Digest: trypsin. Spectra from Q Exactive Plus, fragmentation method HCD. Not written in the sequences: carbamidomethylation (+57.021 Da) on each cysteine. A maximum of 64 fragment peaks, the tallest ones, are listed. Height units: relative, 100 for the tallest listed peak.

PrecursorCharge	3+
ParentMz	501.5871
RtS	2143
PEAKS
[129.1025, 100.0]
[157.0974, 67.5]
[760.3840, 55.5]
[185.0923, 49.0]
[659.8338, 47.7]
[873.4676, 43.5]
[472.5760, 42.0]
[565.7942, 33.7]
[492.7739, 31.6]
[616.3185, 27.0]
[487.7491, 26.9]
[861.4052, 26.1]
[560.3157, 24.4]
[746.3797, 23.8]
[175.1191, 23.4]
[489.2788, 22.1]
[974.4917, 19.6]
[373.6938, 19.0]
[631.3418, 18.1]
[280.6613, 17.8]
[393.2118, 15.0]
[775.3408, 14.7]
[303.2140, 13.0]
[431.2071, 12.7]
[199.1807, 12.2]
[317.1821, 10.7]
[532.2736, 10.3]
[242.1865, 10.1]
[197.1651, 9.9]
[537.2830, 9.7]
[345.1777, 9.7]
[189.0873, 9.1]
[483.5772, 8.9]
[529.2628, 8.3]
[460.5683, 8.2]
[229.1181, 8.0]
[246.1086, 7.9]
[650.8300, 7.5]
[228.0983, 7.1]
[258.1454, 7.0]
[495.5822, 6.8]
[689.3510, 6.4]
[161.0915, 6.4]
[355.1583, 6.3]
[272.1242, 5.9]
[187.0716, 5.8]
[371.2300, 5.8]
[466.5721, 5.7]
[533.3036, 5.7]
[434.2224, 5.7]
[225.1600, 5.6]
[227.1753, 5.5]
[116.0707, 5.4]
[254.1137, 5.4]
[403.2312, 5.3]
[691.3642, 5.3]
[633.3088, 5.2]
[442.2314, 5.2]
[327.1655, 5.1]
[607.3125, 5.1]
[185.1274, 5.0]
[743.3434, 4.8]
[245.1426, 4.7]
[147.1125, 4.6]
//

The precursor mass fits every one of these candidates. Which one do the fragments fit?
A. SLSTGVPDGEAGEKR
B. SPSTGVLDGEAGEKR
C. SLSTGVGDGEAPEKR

B.

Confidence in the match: confident
Assignments: 175.1191 = y1, 303.2140 = y2, 489.2788 = y4, 245.1426 = y4^2+, 560.3157 = y5, 280.6613 = y5^2+, 746.3797 = y7, 373.6938 = y7^2+, 861.4052 = y8, 431.2071 = y8^2+, 974.4917 = y9, 487.7491 = y9^2+, 537.2830 = y10^2+, 565.7942 = y11^2+, 616.3185 = y12^2+, 659.8338 = y13^2+, 472.5760 = y14^3+, 185.0923 = b2, 272.1242 = b3, 529.2628 = b6, 607.3125 = y12-H2O^2+, 650.8300 = y13-H2O^2+, 254.1137 = b3-H2O, 355.1583 = b4-H2O, 157.0974 = a2, 495.5822 = precursor-H2O^3+, 161.0915 = internal ST-CO, 187.0716 = internal GE, 189.0873 = internal ST, 228.0983 = internal STG-H2O, 229.1181 = internal LD, 246.1086 = internal STG, 258.1454 = internal EK, 345.1777 = internal STGV, 371.2300 = internal TGVL, 442.2314 = internal PSTGV